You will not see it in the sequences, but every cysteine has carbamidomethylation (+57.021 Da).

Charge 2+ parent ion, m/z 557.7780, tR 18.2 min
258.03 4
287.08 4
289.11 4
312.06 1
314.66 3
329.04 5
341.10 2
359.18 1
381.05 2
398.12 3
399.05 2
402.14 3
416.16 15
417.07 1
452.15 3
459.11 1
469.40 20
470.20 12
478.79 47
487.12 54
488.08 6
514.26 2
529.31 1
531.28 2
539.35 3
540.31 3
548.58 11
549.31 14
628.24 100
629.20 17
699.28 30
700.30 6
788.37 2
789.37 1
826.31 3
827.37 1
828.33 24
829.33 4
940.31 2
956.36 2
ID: SAQEAPELNR - 99%
Modified residues: none
Chemical formula: C45H75N15O18
Precursor mass error: -0.0 ppm
Matched intensity: 81%
Bond coverage: 7 of 9
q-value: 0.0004
Cleavage: one end was not made by the enzyme
Order not fixed by the main ion series: S1-A2, P6-E7
Fragment ions: {"b3": 287.08, "y2": 289.11, "y5++": 314.66, "y6-H2O++": 341.10, "b4-H2O": 398.12, "y3": 402.14, "b4": 416.16, "b4 13C": 417.07, "y8++": 478.79, "b5": 487.12, "b5 13C": 488.08, "precursor-H2O++": 548.58, "y5": 628.24, "y5 13C": 629.20, "y6": 699.28, "y6 13C": 700.30, "b8": 826.31, "b8 13C": 827.37, "y7": 828.33, "y7 13C": 829.33, "b9": 940.31}

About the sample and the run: Experimental condition: run type: standard; material: synthetic tryptic peptide pool. Mass spectrometer Orbitrap Fusion ETD, fragmentation CID. The fragment scans are low resolution (about ±0.5 m/z). Source: synthetic peptides.